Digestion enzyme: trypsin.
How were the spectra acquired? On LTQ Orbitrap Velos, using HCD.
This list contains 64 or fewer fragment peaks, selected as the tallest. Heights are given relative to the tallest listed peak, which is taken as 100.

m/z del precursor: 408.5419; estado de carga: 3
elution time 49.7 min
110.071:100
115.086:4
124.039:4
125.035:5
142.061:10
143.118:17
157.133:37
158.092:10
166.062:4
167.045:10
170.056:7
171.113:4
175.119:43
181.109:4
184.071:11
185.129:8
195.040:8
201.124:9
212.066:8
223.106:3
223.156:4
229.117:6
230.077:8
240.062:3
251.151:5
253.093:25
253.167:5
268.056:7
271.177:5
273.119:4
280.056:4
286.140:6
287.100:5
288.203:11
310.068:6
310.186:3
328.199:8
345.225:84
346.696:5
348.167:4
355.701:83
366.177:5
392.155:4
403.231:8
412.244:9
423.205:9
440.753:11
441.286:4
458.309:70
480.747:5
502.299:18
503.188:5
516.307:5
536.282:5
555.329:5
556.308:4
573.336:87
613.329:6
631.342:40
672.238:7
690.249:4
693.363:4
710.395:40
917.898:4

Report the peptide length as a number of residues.
It contains 11 residues.

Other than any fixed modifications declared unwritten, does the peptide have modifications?
No modification to report.

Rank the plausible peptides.
NNDGLHDLGIR
Match probability: 99%

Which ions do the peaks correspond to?
110.071 imm H | 143.118 internal GL-28 | 158.092 y1-17 | 171.113 internal GL | 175.119 y1 | 201.124 internal DL-28 | 212.066 b2-17 | 223.156 internal LH-28 | 229.117 internal DL | 230.077 internal ND | 251.151 internal LH | 253.093 internal HD | 271.177 y2-17 | 286.140 internal DGL | 287.100 internal NDG | 288.203 y2 | 328.199 y3-17 | 345.225 y3 | 346.696 y6-18^2 | 355.701 y6^2 | 366.177 internal LHD | 412.244 y7^2 | 440.753 y8^2 | 441.286 y4-17 | 458.309 y4 | 555.329 y5-18 | 556.308 y5-17 | 573.336 y5 | 693.363 y6-17 | 710.395 y6

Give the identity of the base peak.
Peak at m/z 110.071, assigned imm H: the immonium ion of histidine.